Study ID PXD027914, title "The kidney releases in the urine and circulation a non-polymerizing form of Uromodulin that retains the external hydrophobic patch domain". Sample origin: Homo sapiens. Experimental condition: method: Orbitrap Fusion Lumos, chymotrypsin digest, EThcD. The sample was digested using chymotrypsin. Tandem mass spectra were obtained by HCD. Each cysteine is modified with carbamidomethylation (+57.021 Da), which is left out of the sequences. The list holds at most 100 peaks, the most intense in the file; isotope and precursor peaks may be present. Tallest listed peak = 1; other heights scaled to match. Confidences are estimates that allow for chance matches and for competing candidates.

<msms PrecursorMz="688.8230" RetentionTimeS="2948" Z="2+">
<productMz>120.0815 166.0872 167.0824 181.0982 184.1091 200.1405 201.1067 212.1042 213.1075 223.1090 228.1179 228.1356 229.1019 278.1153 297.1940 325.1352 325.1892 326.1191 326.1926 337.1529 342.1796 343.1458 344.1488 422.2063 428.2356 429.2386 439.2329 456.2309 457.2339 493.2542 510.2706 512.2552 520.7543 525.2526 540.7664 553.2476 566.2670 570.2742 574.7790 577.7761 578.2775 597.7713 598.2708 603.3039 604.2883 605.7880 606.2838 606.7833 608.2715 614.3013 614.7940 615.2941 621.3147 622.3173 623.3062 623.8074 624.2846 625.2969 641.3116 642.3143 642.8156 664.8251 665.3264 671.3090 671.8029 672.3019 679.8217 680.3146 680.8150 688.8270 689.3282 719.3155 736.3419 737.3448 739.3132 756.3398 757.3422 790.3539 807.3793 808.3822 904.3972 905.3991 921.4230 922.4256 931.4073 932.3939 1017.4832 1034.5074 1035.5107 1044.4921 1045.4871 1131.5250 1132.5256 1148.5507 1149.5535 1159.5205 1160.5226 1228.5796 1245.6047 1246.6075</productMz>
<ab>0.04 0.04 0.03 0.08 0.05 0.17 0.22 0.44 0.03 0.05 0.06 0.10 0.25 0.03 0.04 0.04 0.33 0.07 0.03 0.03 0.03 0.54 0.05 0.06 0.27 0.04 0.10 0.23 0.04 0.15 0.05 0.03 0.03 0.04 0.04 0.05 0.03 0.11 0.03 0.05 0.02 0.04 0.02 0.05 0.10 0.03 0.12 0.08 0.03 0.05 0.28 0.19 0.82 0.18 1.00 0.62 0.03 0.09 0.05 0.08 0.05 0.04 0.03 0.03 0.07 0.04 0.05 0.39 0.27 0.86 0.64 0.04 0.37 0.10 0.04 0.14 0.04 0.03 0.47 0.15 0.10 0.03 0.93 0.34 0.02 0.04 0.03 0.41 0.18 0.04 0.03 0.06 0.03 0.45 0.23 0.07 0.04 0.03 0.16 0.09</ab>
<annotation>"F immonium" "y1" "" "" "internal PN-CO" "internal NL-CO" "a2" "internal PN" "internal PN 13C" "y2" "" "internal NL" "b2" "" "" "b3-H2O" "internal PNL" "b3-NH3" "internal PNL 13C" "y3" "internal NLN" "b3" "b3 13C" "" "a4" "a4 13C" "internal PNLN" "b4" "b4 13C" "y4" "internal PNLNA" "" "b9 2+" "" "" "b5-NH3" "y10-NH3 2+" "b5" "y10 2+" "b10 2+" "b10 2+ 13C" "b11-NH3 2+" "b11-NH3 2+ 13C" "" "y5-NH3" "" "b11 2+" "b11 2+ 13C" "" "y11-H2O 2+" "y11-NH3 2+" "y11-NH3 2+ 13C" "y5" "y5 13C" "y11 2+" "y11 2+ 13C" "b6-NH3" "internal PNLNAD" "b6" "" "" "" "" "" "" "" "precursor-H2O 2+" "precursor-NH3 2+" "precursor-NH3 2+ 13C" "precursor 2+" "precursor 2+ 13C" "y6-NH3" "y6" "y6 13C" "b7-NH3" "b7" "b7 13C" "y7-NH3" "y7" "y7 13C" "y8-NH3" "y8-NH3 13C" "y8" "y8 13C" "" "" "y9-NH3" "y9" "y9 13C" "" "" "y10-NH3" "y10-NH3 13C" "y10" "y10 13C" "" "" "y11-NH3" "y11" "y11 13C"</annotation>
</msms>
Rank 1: MPNLNADQRNGF
Reliability: 99%
Chemical formula: C57H89N19O19S; Calculated monoisotopic mass: 1375.6303 Da; Precursor error: +0.8 ppm; Explained intensity: 93%; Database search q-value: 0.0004; Protein match: Immunoglobulin G-binding protein A (spa, P38507); Stretches of unproven order: none